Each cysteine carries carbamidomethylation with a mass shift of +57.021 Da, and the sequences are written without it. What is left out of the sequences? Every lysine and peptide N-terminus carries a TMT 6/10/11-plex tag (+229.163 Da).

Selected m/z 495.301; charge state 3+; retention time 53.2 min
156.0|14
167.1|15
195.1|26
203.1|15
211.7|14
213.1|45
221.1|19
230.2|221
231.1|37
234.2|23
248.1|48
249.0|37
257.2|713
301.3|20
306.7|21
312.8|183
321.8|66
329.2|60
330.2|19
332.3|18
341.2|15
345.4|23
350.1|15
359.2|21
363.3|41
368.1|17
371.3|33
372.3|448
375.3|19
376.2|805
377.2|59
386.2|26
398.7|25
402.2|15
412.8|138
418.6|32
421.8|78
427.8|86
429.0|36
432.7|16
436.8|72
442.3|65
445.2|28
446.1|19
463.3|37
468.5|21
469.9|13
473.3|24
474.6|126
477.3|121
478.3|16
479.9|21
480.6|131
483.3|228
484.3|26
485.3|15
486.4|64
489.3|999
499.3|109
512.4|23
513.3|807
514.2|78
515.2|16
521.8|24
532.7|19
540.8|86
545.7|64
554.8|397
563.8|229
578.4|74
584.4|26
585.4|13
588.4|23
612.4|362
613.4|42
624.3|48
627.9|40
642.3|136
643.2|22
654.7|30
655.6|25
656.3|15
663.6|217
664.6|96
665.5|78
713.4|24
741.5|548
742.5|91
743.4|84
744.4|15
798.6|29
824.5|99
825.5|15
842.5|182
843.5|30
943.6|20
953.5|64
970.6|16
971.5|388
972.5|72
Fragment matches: parent-H2O+++ = 489.3; y(2) = 513.3; y(1) = 376.2; y(2)++ = 257.2; b(5) = 741.5; y(4)++ = 372.3; b(8)++ = 554.8; b(7) = 971.5; b(4) = 612.4; b(6) = 842.5; b(6)-H2O++ = 412.8; y(3) = 642.3; b(7)-H2O++ = 477.3; b(3) = 499.3; b(6)-H2O = 824.5; b(5) isotope = 742.5; y(5)-H2O++ = 427.8; b(6)++ = 421.8; y(2) isotope = 514.2; y(8)++ = 578.4; y(5)++ = 436.8; b(7) isotope = 972.5; b(2) = 442.3; b(7)-H2O = 953.5; b(1) = 329.2; y(1) isotope = 377.2; y(3)-H2O = 624.3; b(4) isotope = 613.4; b(5)++ = 371.3; b(6) isotope = 843.5; y(7)++ = 521.8; y(3) isotope = 643.2; b(4)++ = 306.7; y(1)-NH3 = 359.2; b(6)-H2O isotope = 825.5
Putative IDs:
* VLGLETEHK | 99%
Modified residues: only the fixed ones
Molecular formula: C61[13C]8H116N14[15N]2O19
Intensity explained: 71%
Cleavages seen: 8 of 8
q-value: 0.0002
Organism: Homo sapiens
Order not fixed by the main ion series: none

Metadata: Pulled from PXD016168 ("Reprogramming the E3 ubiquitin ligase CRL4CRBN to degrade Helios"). Derived from Homo sapiens. The sample: run type: fraction series; strain: Jurkat; material: cells; health: T-cell acute lymphoblastic leukemia cell line; time: 4 hours; tmt channels: vehicle (DMSO) x3, ALV1 1 µM, ALV2 1 µM; fraction: 1. Protease used: trypsin. Instrument used: Orbitrap Fusion Lumos. Fragmentation used: CID. MS2 resolution: low (0.5 m/z tolerance).